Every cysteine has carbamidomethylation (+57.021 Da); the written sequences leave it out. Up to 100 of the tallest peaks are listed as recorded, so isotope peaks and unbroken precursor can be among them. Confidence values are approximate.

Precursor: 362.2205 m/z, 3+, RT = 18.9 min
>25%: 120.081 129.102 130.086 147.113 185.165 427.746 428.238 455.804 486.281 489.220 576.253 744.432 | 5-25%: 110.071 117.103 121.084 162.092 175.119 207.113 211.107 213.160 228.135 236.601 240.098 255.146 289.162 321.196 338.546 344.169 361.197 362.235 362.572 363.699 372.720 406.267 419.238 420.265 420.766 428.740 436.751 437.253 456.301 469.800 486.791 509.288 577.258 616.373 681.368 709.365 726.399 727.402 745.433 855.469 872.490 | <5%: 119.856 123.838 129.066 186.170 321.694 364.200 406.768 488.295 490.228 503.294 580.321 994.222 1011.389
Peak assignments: 129.102 = y1-H2O, 130.086 = y1-NH3, 147.113 = y1, 185.165 = a2, 186.170 = a2 isotope, 213.160 = b2, 228.135 = int(VQ), 372.720 = y6++, 427.746 = y7-H2O++, 428.238 = y7-NH3++, 428.740 = y7-NH3++ isotope, 436.751 = y7++, 437.253 = y7++ isotope, 486.281 = y8++, 503.294 = y4, 616.373 = y5, 727.402 = y6-NH3, 744.432 = y6, 745.433 = y6 isotope, 855.469 = y7-NH3, 872.490 = y7
Peptide candidates:
#1 LVQQLRAEK (confidence 99%)
PTMs: none
Theoretical neutral mass: 1083.6400 Da
Precursor error: -0.3 ppm
Cleavages seen: 6 of 8
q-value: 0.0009
Residues the ladder does not order: R6-E8

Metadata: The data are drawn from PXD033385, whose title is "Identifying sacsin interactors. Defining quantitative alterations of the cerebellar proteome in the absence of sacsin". Organisms in this study: Homo sapiens and Mus musculus. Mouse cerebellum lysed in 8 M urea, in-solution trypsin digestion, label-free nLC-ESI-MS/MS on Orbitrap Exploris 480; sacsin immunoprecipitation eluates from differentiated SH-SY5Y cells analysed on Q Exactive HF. The digesting enzyme was trypsin. For these spectra the fragmentation method was HCD.